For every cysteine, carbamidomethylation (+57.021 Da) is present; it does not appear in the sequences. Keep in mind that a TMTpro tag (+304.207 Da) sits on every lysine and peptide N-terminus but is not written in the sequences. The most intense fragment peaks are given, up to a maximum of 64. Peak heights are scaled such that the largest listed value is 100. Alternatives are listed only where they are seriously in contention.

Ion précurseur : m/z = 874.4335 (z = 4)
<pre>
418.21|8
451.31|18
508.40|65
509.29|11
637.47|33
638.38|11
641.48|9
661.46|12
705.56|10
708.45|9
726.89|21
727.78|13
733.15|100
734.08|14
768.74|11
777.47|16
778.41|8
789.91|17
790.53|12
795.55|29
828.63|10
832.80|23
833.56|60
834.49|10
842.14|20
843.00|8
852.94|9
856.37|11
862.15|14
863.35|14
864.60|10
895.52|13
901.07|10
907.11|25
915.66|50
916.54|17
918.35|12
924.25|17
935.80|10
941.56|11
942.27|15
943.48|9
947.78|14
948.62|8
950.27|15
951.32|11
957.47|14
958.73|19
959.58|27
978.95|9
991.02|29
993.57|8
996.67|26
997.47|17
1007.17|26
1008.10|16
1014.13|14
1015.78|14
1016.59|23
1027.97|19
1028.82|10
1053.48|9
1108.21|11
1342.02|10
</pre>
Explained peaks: 451.31 = y1 +K | 508.40 = y2 +G | 637.47 = y3 +E | 708.45 = y4 +A | 795.55 = y5 +S | 733.15 = y12++ | 789.91 = y13++ +N | 833.56 = y14++ +S | 418.21 = b1 +L | 705.56 = b3 +WT | 915.66 = b13++ | 1108.21 = b17++ | 777.47 = y5-H2O or b11++ | 509.29 = y2 13C | 638.38 = y3 13C
Putative peptide: LWTSASDQQMTEFSNPSPSTSISAEGK [99%]
Mods: only the fixed ones; Elemental formula: C138[13C]14H238N34[15N]4O53S; Theoretical neutral mass: 3493.7168 Da; Precursor mass error: -3.4 ppm; Share of listed intensity explained: 39%; Protein match: Nucleoporin NDC1 (NDC1, Q9BTX1); Location: 484-510; Order not shown by the fragments: W2-T3, S4-F13, P16-S17, P18-I22

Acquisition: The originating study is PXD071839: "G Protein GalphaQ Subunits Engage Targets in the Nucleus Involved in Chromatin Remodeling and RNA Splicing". Biological source: Homo sapiens. Protease: trypsin. Instrument: Orbitrap Fusion; fragmentation: CID. The fragment scans are low resolution (about ±0.5 m/z).